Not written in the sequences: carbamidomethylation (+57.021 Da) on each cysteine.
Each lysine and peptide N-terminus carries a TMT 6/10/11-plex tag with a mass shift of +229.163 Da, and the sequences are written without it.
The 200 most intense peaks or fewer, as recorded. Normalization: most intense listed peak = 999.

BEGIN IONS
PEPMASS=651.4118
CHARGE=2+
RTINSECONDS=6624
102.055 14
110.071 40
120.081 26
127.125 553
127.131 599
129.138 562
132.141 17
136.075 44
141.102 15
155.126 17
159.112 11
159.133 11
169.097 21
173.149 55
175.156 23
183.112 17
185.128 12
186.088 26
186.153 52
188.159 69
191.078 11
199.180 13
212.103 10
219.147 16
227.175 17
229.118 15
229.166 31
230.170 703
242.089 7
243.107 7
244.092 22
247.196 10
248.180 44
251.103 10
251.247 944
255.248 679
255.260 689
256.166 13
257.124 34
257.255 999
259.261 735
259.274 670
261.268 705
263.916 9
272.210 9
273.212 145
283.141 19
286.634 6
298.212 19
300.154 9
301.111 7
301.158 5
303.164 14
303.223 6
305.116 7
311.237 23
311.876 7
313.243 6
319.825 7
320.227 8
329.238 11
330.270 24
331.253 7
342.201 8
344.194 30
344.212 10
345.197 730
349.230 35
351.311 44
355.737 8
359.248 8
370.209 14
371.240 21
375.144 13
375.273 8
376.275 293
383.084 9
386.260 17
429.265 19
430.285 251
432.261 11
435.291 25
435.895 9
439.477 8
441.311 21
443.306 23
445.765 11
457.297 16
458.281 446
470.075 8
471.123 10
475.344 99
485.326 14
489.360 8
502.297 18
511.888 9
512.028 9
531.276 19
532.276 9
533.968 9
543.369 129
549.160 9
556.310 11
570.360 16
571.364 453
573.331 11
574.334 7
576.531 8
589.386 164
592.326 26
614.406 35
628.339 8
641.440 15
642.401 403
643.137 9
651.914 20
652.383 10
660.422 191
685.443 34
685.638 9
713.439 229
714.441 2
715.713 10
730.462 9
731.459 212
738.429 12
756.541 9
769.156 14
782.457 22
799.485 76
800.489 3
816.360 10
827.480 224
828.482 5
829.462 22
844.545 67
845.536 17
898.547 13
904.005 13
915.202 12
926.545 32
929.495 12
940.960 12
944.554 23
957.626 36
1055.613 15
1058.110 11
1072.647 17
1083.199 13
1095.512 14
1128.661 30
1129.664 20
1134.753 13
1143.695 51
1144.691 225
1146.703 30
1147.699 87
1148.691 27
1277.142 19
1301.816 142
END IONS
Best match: DLLAANVK
P(correct): 0.99
Modified residues: only the fixed ones
Calculated mass: 1300.8120 Da
Error: -2.3 ppm
Share of listed intensity explained: 46%
Cleavages seen: 7 of 7
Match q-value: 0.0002
Protein match: Malate dehydrogenase (MGAL_10B049307, Q3S892)
Precursor neutral mass: 1300.809 Da
Peak assignments: 345.197 b1, 230.170 whole tag, 127.131 tag reporter, 129.138 tag reporter, 127.125 tag reporter, 571.364 b3, 458.281 b2, 642.401 b4, 376.275 y1, 430.285 a2, 713.439 b5, 827.480 b6, 731.459 y5, 660.422 y4, 589.386 y3, 1301.816 precursor, 543.369 a3, 475.344 y2, 799.485 a6, 844.545 y6, 957.626 y7, 614.406 a4, 257.124 internal-AAN, 685.443 a5, 926.545 b7, 298.212 internal-LLA, 370.209 internal-LAAN, 256.166 internal-LAA, 359.248 y1-NH3, 828.482 b6 isotope, 800.489 a6 isotope, 714.441 b5 isotope

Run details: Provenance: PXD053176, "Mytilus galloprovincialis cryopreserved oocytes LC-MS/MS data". The biological material was derived from Mytilus galloprovincialis. Conditions of this sample: material: oocytes; multiplexed conditions: seawater control, DMSO 1.5 M, ethylene glycol 1.5 M, each cryoprotectant with flash freezing or monitored slow freezing; fraction: 5. Digested with trypsin. Spectra were acquired on LTQ Orbitrap Elite.